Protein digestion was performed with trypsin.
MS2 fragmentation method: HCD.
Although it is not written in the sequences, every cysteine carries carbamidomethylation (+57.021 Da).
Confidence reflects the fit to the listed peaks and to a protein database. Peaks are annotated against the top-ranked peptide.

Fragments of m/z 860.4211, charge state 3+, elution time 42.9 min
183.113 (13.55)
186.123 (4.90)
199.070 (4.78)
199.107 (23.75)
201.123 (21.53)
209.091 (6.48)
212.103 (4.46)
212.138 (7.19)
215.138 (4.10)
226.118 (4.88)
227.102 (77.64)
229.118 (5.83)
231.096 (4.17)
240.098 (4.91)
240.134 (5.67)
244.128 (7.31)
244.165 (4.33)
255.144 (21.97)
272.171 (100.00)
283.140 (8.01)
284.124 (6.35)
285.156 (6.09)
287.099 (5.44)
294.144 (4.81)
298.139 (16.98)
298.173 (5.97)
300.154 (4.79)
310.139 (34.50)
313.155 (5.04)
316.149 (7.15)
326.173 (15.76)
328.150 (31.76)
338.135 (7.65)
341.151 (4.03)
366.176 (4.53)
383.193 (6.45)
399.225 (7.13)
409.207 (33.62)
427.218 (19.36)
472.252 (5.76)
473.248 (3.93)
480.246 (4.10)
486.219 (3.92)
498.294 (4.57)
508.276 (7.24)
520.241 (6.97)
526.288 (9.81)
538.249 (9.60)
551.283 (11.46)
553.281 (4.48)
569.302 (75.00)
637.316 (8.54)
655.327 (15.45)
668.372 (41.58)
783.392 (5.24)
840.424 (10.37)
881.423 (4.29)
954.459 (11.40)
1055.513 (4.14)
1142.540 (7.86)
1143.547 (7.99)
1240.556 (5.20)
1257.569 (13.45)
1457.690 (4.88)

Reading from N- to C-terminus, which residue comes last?
It is arginine (R).

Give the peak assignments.
  272.171 y2
  227.102 internal-PE
  569.302 b6
  668.372 b7
  310.139 internal-PET-H2O
  328.150 internal-PET
  199.107 internal-PE-CO
  255.144 y2-NH3
  201.123 internal-TV
  427.218 internal-PETV
  298.139 internal-APE
  326.173 y6-NH3++
  655.327 internal-PETVVE
  183.113 internal-TV-H2O
  1257.569 y12
  551.283 b6-H2O
  954.459 y9
  840.424 y8
  526.288 internal-PETVV
  1143.547 y11 isotope
  1142.540 y11
  212.138 a3
  316.149 internal-TVD
  209.091 internal-PE-H2O
  383.193 y7-H2O++
  285.156 y5++
  229.118 internal-VE
  472.252 y4
  240.134 b3
  287.099 internal-NGD
  783.392 y7
  1240.556 y12-NH3
  1457.690 y14
  231.096 internal-ET
  1055.513 y10

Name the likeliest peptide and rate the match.
AAPETVVEPEVTVDSTNGDVPAEPR (confident)

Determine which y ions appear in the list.
y2, y4, y5, y7, y8, y9, y10, y11, y12 and y14.

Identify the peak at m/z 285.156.
The ion at m/z 285.156 is y5++, corresponding to the last 5 residues (PAEPR), charge 2+.

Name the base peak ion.
At m/z 272.171 the ion is y2, which denotes the last 2 residues (PR), charge 1+.

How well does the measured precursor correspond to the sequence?
Against the calculated m/z of 860.4206, the error is +0.6 ppm.